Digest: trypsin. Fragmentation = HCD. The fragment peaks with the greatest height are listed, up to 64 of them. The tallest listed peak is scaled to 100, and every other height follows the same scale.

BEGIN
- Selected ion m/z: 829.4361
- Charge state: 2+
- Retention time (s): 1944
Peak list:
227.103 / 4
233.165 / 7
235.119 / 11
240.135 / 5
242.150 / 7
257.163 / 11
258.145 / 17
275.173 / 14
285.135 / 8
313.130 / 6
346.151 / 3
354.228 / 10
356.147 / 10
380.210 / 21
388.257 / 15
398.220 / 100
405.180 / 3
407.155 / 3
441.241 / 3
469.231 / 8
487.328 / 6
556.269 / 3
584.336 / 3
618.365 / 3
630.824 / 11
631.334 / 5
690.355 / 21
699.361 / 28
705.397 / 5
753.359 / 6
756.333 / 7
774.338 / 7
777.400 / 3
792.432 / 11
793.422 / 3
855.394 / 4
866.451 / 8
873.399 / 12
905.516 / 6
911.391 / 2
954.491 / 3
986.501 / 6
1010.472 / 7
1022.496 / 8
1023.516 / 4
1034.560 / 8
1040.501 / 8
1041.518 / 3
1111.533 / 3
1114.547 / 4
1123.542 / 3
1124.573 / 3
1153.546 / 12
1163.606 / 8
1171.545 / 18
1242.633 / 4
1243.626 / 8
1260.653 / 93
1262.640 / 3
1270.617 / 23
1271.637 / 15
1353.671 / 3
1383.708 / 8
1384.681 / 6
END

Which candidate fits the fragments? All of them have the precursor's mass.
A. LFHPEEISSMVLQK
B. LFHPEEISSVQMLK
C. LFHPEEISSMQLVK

A = LFHPEEISSMVLQK. A count of matched b and y ions gives 19 for A, 13 for B and 15 for C.

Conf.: very high, 99%
Assignments: internal PE = 227.10, a2 = 233.17, internal HP = 235.12, internal LQ = 242.15, y2-H2O = 257.16, y2-NH3 = 258.15, y2 = 275.17, internal FH = 285.14, internal PEE = 356.15, b3-H2O = 380.21, y3 = 388.26, b3 = 398.22, internal SSMV = 405.18, internal PEEI = 469.23, y4 = 487.33, y5 = 618.37, y11^2 = 630.82, y12-H2O^2 = 690.36, y12^2 = 699.36, y6 = 705.40, b6 = 753.36, y7 = 792.43, b7 = 866.45, y8 = 905.52, b9-H2O = 1022.50, y9 = 1034.56, b9 = 1040.50, b10-H2O = 1153.55, y10 = 1163.61, b10 = 1171.55, y11-H2O = 1242.63, y11-NH3 = 1243.63, y11 = 1260.65, b11 = 1270.62, b12 = 1383.71